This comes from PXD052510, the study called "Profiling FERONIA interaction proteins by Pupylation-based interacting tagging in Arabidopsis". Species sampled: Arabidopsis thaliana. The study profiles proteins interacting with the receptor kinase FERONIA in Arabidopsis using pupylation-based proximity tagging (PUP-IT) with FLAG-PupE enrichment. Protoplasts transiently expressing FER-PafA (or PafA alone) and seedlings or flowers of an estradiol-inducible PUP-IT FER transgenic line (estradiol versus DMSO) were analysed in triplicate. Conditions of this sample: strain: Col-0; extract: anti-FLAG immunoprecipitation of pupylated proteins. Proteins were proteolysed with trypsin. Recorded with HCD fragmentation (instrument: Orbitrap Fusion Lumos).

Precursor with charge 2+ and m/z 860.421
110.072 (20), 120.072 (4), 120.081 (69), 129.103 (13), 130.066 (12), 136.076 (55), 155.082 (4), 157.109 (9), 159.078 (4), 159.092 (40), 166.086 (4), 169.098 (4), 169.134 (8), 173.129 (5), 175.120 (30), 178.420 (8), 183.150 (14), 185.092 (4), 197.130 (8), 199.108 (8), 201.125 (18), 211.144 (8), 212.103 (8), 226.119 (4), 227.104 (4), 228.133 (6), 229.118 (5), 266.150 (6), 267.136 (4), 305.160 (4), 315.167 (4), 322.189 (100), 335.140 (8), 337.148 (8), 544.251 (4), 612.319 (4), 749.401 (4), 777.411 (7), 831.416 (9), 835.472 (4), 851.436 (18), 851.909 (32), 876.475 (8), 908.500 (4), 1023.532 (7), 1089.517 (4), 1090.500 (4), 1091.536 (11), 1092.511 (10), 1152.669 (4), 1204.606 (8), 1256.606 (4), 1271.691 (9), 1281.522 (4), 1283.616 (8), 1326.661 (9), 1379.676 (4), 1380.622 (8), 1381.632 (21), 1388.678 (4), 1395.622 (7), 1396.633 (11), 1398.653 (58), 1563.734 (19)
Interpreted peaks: {"120.081": "immonium F", "157.109": "y1-H2O", "159.078": "AS internal", "169.098": "PA internal", "175.120": "y1", "305.160": "y2-NH3", "322.189": "y2", "612.319": "b6-H2O", "777.411": "b7", "851.909": "precursor-NH3(2+)", "876.475": "b8", "1023.532": "b9", "1090.500": "y8", "1283.616": "b11", "1380.622": "b12-H2O", "1381.632": "b12-NH3", "1395.622": "y11", "1396.633": "y11+i", "1398.653": "b12", "1563.734": "y13"}
ID: RPASAFFVFMEDFR
Match probability: 0.99
Modified residues: none
Molecular formula: C81H114N20O20S
Share of listed intensity explained: 51%
Backbone bonds with an ion: 9 of 13
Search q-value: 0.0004
Order not shown by the fragments: P2-A3, S4-F6, M10-E11